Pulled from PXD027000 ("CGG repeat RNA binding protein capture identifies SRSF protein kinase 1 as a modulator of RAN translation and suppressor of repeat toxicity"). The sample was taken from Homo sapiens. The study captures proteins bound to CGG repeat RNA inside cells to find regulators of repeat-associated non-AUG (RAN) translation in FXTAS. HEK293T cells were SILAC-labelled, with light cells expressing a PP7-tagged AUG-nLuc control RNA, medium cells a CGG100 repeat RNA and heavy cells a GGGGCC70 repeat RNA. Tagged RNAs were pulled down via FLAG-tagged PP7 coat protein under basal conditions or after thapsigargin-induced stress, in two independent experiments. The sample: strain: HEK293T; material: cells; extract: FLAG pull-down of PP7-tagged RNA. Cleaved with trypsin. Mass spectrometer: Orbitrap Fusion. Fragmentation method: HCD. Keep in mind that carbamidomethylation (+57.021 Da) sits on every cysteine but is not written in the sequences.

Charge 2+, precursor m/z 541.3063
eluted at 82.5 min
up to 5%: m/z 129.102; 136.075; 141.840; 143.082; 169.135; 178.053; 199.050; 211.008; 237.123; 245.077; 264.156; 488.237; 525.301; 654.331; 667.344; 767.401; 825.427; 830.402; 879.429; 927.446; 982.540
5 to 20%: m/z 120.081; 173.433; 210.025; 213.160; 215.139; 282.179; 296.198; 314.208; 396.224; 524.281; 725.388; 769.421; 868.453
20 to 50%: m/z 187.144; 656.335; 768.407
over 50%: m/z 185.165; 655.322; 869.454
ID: VITIMQNPR[+10.0083], 99%
Elemental formula: C40[13C]6H82N10[15N]4O13S
Calculated mass: 1080.5989 Da
Bond coverage: 7 of 8
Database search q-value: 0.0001
Protein: Small ribosomal subunit protein uS13 (RPS18, P62269)
Protein positions: 67-75
Residues the ladder does not order: P8-R9
Fragment assignments: 185.165 a2, 187.144 internal IT-CO, 213.160 b2, 215.139 internal IT, 282.179 y2, 296.198 b3-H2O, 314.208 b3, 396.224 y3, 524.281 y4, 655.322 y5, 768.407 y6, 869.454 y7, 982.540 y8